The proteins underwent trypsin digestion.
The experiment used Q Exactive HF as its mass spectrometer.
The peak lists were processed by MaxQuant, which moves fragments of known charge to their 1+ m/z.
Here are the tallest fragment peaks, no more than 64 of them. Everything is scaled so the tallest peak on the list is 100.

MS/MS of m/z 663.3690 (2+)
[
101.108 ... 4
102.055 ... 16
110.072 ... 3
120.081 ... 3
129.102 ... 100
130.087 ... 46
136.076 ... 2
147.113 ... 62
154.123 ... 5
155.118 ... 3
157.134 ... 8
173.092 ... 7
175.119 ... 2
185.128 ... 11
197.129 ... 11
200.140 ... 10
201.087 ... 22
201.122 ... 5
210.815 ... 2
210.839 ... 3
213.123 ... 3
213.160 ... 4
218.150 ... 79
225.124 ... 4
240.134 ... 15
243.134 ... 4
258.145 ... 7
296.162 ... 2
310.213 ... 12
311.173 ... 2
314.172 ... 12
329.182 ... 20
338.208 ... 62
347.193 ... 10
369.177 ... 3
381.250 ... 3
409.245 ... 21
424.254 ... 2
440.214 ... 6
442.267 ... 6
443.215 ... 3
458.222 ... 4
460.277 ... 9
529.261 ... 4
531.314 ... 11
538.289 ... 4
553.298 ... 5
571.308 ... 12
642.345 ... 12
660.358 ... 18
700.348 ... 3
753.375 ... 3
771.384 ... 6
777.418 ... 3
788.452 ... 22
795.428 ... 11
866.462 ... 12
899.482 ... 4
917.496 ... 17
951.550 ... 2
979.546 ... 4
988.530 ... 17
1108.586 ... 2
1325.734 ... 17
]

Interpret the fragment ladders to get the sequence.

At charge 2+, a precursor m/z of 663.3690 gives a neutral mass of 1324.723 Da.

y series, read from the C-terminus, beginning at water plus a proton (19.018):
y1 147.113: +128.095 = K
y2 218.150: +71.037 = A
y3 347.193: +129.043 = E
y4 460.277: +113.084 = L/I
y5 531.314: +71.037 = A
y6 660.358: +129.044 = E
y7 788.452: +128.094 = K
y8 917.496: +129.044 = E
y9 988.530: +71.034 = A
Subtract the last y ion from the whole peptide (MH+): 337.20 = residues not identified by this step

b series, reading in from the N-terminus, initial value a proton (1.007):
b 225.124: +224.117 = residues not identified by this step
b 338.208: +113.084 = L/I
b 409.245: +71.037 = A
b 538.289: +129.044 = E
b 795.428: +257.139 = a gap that may be E + K, or R + T (this step gives no order)
b 866.462: +71.034 = A
b 979.546: +113.084 = L/I
b 1108.586: +129.040 = E
Subtract the last b ion from the whole peptide (MH+, less water): 199.13 = a gap that may be A + K (this step gives no order)

The steps fix <224.117>LAEKEALEAK, where a mass stands for residues that they leave open. Each L may be isoleucine.

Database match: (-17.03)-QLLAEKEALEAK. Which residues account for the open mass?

The gap of 224.117 is (-17.03)-QL, calculated 224.116.
Peptide mass: 1324.724 Da (calculated).

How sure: 0.99
Annotation: 101.108 [imm(K)] | 102.055 [imm(E)] | 129.102 [y(1)-H2O] | 130.087 [y(1)-NH3] | 147.113 [y(1)] | 157.134 [int LA-CO] | 173.092 [int AE-CO] | 185.128 [int LA] | 197.129 [a(2)] | 200.140 [y(2)-H2O] | 201.087 [int AE] | 201.122 [y(2)-NH3] | 218.150 [y(2)] | 225.124 [b(2)] | 240.134 [int EK-H2O] | 243.134 [int LE] | 258.145 [int EK] | 296.162 [int LAE-H2O] | 310.213 [a(3)] | 314.172 [int LAE] | 329.182 [y(3)-H2O] | 338.208 [b(3)] | 347.193 [y(3)] | 381.250 [a(4)] | 409.245 [b(4)] | 442.267 [y(4)-H2O] | 443.215 [int EALE] | 458.222 [int AEKE] | 460.277 [y(4)] | 531.314 [y(5)] | 538.289 [b(5)] | 642.345 [y(6)-H2O] | 660.358 [y(6)] | 777.418 [b(7)-H2O] | 788.452 [y(7)] | 795.428 [b(7)] | 866.462 [b(8)] | 899.482 [y(8)-H2O] | 917.496 [y(8)] | 951.550 [a(9)] | 979.546 [b(9)] | 988.530 [y(9)] | 1108.586 [b(10)] | 1325.734 [parent]